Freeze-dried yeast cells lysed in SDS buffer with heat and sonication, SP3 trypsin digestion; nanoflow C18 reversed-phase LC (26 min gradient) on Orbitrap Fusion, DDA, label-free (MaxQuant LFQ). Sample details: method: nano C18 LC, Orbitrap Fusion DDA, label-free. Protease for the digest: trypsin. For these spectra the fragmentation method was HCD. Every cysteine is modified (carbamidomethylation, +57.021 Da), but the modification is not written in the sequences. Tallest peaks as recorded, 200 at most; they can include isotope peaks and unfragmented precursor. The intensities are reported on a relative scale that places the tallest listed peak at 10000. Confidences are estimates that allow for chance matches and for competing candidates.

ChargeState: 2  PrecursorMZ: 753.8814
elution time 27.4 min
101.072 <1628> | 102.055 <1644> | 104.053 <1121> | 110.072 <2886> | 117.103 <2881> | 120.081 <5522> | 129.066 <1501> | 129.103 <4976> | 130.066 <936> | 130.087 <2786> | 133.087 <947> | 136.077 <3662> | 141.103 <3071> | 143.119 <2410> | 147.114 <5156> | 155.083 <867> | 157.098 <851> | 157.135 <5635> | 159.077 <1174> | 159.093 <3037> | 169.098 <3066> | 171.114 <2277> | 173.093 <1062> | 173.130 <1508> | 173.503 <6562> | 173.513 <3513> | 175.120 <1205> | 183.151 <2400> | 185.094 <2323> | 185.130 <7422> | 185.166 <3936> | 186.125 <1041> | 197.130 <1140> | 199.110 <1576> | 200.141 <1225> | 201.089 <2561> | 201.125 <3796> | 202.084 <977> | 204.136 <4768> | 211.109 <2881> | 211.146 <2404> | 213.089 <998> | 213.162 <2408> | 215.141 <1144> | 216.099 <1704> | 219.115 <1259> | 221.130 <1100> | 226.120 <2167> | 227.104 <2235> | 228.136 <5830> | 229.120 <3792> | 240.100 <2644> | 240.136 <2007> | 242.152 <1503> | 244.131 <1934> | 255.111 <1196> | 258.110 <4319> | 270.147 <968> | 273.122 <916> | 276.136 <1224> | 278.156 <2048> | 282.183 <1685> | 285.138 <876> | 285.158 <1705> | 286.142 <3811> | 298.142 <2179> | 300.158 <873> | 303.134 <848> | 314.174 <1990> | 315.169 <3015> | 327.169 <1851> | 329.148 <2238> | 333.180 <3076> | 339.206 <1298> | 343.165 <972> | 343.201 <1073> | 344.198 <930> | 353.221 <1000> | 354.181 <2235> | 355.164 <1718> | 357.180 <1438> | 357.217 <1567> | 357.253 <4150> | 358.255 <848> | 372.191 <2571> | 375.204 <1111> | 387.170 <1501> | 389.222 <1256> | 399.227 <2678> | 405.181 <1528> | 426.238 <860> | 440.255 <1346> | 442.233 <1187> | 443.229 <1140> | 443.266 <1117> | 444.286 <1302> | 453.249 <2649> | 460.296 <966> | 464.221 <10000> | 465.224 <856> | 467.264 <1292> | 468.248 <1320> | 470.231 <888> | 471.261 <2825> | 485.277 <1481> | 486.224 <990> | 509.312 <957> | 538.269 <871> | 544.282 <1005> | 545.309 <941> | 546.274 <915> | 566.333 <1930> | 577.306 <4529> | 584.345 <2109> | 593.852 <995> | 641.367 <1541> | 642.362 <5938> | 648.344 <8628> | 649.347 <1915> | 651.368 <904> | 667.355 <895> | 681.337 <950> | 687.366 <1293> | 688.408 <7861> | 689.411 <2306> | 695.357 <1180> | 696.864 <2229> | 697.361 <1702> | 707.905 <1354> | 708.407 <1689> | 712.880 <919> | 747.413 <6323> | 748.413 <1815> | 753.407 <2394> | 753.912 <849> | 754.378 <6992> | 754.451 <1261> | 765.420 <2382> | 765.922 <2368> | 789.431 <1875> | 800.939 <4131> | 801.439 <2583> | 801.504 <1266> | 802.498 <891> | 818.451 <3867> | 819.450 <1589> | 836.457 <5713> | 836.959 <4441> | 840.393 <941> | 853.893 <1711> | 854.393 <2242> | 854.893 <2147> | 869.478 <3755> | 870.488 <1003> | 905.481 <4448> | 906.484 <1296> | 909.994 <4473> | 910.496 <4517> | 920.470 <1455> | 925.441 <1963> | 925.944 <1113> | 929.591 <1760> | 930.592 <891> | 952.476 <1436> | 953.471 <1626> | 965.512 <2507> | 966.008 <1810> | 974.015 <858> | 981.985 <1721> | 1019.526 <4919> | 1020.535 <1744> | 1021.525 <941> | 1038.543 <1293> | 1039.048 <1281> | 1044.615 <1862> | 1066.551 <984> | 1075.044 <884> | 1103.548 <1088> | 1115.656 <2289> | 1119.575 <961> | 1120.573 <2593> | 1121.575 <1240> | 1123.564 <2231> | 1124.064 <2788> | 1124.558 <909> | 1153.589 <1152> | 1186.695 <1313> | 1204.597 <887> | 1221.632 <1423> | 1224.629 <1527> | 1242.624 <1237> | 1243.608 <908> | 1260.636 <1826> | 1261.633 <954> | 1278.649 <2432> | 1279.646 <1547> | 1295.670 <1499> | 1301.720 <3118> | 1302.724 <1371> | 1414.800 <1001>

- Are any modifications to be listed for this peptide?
  None to report.

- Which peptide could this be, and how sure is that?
  DLGTTNSAVAIMEGK
Confidence: near certain, 99%
Also possible: none

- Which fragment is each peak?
  Imm-E: 102.055
Imm-M: 104.053
y1-H2O: 129.103
y1-NH3: 130.087
y1: 147.114
y2-H2O: 186.125
a2: 201.125
y2: 204.136
b2-H2O: 211.109
b2: 229.120
internal AVA: 242.152
internal NSA-H2O: 255.111
internal NSA: 273.122
b3: 286.142
internal TNS: 303.134
y3-H2O: 315.169
y3: 333.180
internal NSAV: 372.191
y9^2: 453.249
y4: 464.221
y4 M+1: 465.224
b5-H2O: 470.231
y5: 577.306
y6: 648.344
y6 M+1: 649.347
y14-H2O^2: 687.366
y7: 747.413
y7 M+1: 748.413
y8: 818.451
y8 M+1: 819.450
y9: 905.481
y9 M+1: 906.484
y10: 1019.526
y10 M+1: 1020.535
y11-NH3: 1103.548
y11: 1120.573
y11 M+1: 1121.575
y12-NH3: 1204.597
y12: 1221.632
y13-H2O: 1260.636
y13-H2O M+1: 1261.633
y13: 1278.649
y13 M+1: 1279.646

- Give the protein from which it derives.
  Heat shock protein SSC3, mitochondrial (ECM10, P39987), residues 33 to 47; it is shared, with other genes numbering 1.